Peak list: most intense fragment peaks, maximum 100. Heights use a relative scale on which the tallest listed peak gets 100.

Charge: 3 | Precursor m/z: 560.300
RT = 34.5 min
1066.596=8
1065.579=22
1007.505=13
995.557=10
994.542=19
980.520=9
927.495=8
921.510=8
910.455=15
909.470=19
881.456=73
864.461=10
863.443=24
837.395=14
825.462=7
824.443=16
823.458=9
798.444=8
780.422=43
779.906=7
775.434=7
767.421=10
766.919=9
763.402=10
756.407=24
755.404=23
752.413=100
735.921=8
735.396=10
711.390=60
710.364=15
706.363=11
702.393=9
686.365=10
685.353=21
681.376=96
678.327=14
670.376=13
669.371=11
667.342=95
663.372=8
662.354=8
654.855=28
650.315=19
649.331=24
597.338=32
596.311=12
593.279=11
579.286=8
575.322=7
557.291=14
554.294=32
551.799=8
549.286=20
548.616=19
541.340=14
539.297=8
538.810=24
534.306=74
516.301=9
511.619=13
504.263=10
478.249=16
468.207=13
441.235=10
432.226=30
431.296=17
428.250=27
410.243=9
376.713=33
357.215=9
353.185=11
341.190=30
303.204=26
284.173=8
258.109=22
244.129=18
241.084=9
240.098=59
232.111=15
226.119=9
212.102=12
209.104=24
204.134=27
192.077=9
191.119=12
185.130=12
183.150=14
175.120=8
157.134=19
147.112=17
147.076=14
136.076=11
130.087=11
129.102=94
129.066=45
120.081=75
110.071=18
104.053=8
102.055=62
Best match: EQLDKAIEAFCKVGK 99%
Modified residues: none
Calculated mass: 1677.8760 Da
Matched intensity: 69%
Bond coverage: 14 of 14
From protein: 2-amino-3-ketobutyrate coenzyme A ligase (kbl, B2ULD3)
Residues: 379-393
Order not shown by the fragments: none
Assignments: y7 = 752.41, y6 = 681.38, b6-18 = 667.34, y1-18 = 129.10, imm. F = 120.08, y5 = 534.31, y8 = 881.46, a1 = 102.06, y13(2+) = 711.39, b2-18 = 240.10, b7-18 = 780.42, y7(2+) = 376.71, precursor-18(3+) = 554.29, y11(2+) = 597.34, y6(2+) = 341.19, y8-18(2+) = 432.23, y12(2+) = 654.86, internal LDKA = 428.25, y2 = 204.13, y3 = 303.20, y8-18 = 863.44, b2 = 258.11, y10 = 1065.58, b6 = 685.35, y9 = 994.54, internal AI-28 = 157.13, b8-18 = 909.47, internal DK = 244.13, y4 = 431.30, y1 = 147.11, internal FCKV = 478.25, b8-17 = 910.46, internal CK = 232.11, b4-18 = 468.21, internal AI = 185.13, b5-18 = 596.31, b3-18 = 353.19, y1-17 = 130.09, y14-17(2+) 13C = 767.42, y8(2+) = 441.24, y7-17 = 735.40, b2-17 = 241.08, internal LDK = 357.22, y13-18(2+) = 702.39, y14-17(2+) = 766.92, b9-18 = 980.52, b7 = 798.44, y14(2+) = 775.43

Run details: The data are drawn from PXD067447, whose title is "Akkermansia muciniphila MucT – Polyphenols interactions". Sample source (organism): Akkermansia muciniphila ATCC BAA-835. Conditions of this sample: strain: MucT (ATCC BAA-835); material: cells; medium: basal medium; treatment: vehicle control; time: 21 h. Peptides were produced with trypsin as the protease. The peptide ions were fragmented by HCD; the mass spectrometer was Orbitrap Exploris 480.